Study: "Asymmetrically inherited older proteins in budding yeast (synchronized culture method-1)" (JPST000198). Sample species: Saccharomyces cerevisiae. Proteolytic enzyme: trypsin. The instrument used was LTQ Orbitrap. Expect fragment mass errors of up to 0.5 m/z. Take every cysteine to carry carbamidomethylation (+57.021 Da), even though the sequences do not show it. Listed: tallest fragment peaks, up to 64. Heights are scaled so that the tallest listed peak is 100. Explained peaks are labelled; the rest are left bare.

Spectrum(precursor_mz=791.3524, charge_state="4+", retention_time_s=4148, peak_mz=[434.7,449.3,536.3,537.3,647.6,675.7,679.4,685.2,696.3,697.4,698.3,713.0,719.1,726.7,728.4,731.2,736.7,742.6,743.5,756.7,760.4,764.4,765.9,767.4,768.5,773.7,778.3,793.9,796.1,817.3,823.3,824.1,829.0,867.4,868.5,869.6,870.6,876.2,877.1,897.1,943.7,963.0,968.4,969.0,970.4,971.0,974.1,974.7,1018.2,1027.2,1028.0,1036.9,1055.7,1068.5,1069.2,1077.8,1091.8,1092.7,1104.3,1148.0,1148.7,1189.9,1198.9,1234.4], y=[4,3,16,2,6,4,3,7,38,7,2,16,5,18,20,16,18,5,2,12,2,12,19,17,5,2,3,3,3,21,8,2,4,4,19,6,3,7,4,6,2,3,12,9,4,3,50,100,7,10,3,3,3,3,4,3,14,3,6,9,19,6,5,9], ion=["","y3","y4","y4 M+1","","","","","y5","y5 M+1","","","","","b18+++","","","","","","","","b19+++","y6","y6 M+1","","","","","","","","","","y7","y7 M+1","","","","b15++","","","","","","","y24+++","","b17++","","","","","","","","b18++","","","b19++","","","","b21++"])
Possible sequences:
- LEPVDFEKDDDTNHHIEFITACSNCR, probability 0.99
Bond coverage: 9 of 25 | Precursor neutral mass: 3161.380 Da | Stretches of unproven order: L1-E2, P3-H15, I16-E17, N24-R26